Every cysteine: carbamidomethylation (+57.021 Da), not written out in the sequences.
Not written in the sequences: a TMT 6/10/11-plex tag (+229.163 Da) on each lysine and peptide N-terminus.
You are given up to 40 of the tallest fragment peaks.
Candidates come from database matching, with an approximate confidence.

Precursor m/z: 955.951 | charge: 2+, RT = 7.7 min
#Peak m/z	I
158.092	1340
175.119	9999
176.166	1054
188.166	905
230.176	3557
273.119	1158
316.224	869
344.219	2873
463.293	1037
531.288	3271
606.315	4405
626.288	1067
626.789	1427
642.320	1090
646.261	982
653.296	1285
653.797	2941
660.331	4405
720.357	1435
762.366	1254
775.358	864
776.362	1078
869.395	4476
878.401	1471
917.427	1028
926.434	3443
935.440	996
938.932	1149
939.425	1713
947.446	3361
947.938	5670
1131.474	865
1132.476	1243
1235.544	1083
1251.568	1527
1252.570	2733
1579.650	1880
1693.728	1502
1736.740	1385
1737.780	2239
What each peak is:
175.119: y1 +R
531.288: y5
660.331: y6 +E
775.358: y7 +D
653.296: y11(2+)
344.219: b1 +N
606.315: b3 +FD
720.357: b4 +N
1251.568: b8
626.288: b8(2+)
158.092: y1-NH3
273.119: y2-NH3
642.320: y6-H2O
316.224: a1
463.293: a2
947.446: precursor-NH3(2+)
626.789: b8(2+) M+1
Call: NFDNMREDEGLADR
ID confidence: almost certain
Next best: n/a
Elemental formula: C75[13C]4H124N23[15N]O29S
Monoisotopic mass: 1909.8791 Da
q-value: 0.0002
Measured neutral mass: 1909.887 Da

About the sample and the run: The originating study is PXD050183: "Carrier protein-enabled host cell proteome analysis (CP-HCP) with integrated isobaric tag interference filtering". The sample under study is from Escherichia coli. Proteolysis: trypsin. How were the spectra acquired? On Orbitrap Fusion, using HCD.